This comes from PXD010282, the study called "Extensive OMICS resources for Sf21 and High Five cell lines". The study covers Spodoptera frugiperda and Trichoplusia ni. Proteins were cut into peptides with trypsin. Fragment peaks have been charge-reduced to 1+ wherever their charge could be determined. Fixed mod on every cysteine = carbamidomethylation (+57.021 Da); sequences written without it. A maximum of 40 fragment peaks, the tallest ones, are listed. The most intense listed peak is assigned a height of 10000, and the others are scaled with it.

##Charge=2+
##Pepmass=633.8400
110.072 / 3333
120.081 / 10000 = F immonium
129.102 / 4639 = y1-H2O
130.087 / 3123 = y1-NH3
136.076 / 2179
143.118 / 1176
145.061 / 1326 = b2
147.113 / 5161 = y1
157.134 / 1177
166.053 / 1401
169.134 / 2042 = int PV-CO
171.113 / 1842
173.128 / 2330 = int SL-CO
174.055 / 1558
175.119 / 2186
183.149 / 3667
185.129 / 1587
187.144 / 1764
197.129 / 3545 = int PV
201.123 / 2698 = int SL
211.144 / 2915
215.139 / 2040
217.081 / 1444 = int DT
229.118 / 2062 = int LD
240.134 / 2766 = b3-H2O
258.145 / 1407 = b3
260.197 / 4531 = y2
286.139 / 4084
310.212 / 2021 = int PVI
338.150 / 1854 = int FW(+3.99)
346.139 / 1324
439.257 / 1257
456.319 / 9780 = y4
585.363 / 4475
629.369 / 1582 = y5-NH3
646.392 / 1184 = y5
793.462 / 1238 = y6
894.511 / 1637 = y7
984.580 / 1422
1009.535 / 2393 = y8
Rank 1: GSLDTFW(+3.99)PVIK (90%)
Modified residues: oxidation to kynurenine on W7
Calculated monoisotopic mass: 1265.6656 Da
Share of listed intensity explained: 64%
Backbone bonds with an ion: 8 of 10
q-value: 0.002
Protein: Very-long-chain (3R)-3-hydroxyacyl-CoA dehydratase (LOC118262516, A0A9R0EF28)